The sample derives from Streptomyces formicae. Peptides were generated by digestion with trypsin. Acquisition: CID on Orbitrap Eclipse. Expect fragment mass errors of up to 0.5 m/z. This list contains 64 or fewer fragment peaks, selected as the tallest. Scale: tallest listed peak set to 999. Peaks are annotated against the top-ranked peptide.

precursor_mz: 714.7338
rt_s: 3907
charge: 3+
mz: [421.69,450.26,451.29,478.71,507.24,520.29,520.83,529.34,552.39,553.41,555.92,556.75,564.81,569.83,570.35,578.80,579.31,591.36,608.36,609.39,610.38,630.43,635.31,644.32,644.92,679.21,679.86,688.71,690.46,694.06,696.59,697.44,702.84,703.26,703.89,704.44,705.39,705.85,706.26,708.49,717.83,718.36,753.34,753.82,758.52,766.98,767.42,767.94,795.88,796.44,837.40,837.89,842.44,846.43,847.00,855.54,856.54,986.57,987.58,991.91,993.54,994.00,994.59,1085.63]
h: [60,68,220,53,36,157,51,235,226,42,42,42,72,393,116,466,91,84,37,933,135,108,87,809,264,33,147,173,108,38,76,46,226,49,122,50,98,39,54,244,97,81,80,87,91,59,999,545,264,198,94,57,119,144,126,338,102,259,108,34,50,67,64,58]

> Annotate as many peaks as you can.
b6++ = 450.26, y1 = 451.29, b7++ = 478.71, a2 = 507.24, b8-H2O++ = 520.29, b8++ = 529.34, y2 = 552.39, y2 isotope = 553.41, b9-H2O++ = 569.83, b9++ = 578.80, y3-H2O = 591.36, y3 = 609.39, y3 isotope = 610.38, b10-H2O++ = 635.31, b10++ = 644.32, y4-H2O = 690.46, b4 = 705.39, y4 = 708.49, b11++ = 717.83, b12-H2O++ = 758.52, b12++ = 767.42, b13++ = 795.88, b5 = 842.44, y5 = 855.54, y5 isotope = 856.54, y6 = 986.57, y6 isotope = 987.58, y7 = 1085.63

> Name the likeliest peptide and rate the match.
[TMTpro]-ETVAHGGTVMFVGTK[TMTpro] 99%

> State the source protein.
Small ribosomal subunit protein uS2 (rpsB, A0A291QG86), residues 59 to 73.

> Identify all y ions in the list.
y1, y2, y3, y4, y5, y6 and y7.